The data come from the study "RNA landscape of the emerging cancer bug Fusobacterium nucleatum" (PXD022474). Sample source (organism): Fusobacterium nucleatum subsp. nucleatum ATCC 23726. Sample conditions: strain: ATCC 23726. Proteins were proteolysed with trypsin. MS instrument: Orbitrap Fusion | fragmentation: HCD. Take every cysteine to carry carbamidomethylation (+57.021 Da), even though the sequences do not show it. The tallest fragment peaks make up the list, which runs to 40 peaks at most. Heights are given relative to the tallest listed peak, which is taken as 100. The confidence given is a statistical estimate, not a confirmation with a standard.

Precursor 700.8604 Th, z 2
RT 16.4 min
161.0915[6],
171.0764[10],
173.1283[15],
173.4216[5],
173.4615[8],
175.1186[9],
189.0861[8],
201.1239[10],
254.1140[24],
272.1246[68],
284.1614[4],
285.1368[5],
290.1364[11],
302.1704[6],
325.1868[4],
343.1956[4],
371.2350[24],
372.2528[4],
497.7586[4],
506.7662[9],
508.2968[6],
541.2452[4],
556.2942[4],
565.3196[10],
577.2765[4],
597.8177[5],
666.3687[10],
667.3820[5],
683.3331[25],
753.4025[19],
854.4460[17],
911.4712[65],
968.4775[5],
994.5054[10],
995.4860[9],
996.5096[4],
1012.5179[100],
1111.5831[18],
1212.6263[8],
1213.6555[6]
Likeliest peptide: STTVTGTSTGHPVR - very strong
PTMs: none | Formula: C57H97N19O22 | Mass error: +0.5 ppm | Intensity explained: 82% | Bond coverage: 11 of 13 | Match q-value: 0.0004 | From protein: Putative enoyl-[acyl-carrier-protein] reductase II (fabI, D5RC53) | Location: 218-231 | Species: Fusobacterium nucleatum
Identified fragments: 175.12 [y1], 371.24 [y3], 508.30 [y4], 565.32 [y5], 666.37 [y6], 753.40 [y7], 854.45 [y8], 911.47 [y9], 1012.52 [y10], 506.77 [y10(2+)], 1111.58 [y11], 556.29 [y11(2+)], 1212.63 [y12], 189.09 [b2], 290.14 [b3], 994.51 [y10-H2O], 995.49 [y10-NH3], 497.76 [y10-H2O(2+)], 597.82 [y12-H2O(2+)], 171.08 [b2-H2O], 272.12 [b3-H2O], 161.09 [a2], 173.13 [internal-TV-CO], 201.12 [internal-TV], 284.16 [internal-TTV-H2O], 302.17 [internal-TTV]